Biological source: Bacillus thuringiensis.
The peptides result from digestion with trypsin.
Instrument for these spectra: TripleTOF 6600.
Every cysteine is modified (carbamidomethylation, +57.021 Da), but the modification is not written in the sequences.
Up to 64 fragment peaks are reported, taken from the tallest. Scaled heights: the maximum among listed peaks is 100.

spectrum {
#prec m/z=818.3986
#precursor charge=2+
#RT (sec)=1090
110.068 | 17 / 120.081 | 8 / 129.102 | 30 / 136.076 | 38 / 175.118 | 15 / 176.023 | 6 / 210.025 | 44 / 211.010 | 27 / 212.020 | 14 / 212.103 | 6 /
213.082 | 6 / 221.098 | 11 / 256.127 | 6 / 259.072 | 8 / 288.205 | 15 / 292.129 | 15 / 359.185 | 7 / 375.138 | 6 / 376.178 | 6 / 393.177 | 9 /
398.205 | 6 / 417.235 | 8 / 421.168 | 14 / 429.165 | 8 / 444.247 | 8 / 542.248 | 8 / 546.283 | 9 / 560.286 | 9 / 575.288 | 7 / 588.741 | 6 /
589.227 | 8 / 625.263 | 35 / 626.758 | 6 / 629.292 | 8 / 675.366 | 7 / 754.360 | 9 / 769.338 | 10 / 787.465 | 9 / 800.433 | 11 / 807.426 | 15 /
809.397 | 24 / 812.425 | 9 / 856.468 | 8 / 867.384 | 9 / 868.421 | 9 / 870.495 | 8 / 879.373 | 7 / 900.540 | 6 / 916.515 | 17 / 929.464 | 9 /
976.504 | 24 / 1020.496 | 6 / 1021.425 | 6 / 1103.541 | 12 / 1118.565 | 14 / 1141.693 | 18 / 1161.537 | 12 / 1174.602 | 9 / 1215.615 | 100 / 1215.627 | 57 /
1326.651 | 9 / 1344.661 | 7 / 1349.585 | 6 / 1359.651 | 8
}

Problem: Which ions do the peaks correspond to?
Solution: y1+ at 175.12, y2+ at 288.21, y4+ at 546.28, y6+ at 787.47, y7+ at 916.52, y9+ at 1118.57, y10+ at 1215.63, y11+ at 1344.66, y12++ at 754.36, b3+ at 292.13, b4+ at 421.17, y11-H2O+ at 1326.65, a4+ at 393.18, precursor-H2O++ at 809.40, internal PSDEL at 542.25, immonium Y at 136.08

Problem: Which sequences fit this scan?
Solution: AGYEPSDELKEEIR
Certainty: near certain, 99%